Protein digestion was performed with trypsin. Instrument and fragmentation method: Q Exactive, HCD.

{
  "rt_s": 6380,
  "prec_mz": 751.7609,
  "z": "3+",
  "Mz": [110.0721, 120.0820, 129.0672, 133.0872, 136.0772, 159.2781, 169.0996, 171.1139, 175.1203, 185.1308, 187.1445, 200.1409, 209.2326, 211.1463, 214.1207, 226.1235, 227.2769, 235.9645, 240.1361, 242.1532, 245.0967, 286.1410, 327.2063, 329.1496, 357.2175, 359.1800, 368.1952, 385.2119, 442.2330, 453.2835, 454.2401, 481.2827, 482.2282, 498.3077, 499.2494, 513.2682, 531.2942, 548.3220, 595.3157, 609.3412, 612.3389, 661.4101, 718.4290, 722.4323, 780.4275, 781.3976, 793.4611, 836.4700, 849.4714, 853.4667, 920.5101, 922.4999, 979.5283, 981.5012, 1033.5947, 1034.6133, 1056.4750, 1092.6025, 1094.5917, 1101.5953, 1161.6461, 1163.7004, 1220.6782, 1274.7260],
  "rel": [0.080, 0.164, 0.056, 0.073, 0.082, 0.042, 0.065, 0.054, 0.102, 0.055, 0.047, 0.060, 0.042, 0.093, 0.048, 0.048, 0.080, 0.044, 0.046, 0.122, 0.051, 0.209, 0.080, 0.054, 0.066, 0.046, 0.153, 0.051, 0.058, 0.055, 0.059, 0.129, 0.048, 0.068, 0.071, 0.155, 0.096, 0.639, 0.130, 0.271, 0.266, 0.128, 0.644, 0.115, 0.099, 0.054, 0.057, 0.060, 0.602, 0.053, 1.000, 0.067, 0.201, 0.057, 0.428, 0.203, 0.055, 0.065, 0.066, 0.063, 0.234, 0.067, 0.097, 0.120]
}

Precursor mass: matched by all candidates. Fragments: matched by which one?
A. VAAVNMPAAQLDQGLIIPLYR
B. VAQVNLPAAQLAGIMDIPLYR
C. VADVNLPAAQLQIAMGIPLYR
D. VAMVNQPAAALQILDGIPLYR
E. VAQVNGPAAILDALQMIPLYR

Answer: C (VADVNLPAAQLQIAMGIPLYR). Number of matched b and y ions: 5 for A, 7 for B, 18 for C, 5 for D and 8 for E.

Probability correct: 99%
Fragment annotation:
mz,ion
175.1203,y_1 +R
548.3220,y_4 +PLY
661.4101,y_5 +I
718.4290,y_6 +G
849.4714,y_7 +M
920.5101,y_8 +A
1033.5947,y_9 +I
1161.6461,y_10 +Q
1274.7260,y_11 +L
171.1139,b_2 +VA
286.1410,b_3 +D
385.2119,b_4 +V
499.2494,b_5 +N
612.3389,b_6 +L
780.4275,b_8 +PA
979.5283,b_10 +AQ
1092.6025,b_11 +L
1220.6782,b_12 +Q
531.2942,y_4-NH3
482.2282,b_5-NH3
595.3157,b_6-NH3
357.2175,a_4
169.0996,int(PA)
185.1308,int(IA)
211.1463,int(LP)
214.1207,int(VN)
240.1361,int(PAA)
242.1532,int(QL)
327.2063,int(VNL)
329.1496,int(DVN)
368.1952,int(PAAQ)
442.2330,int(DVNL)
481.2827,int(PAAQL)
609.3412,int(PAAQLQ)
136.0772,Imm-Y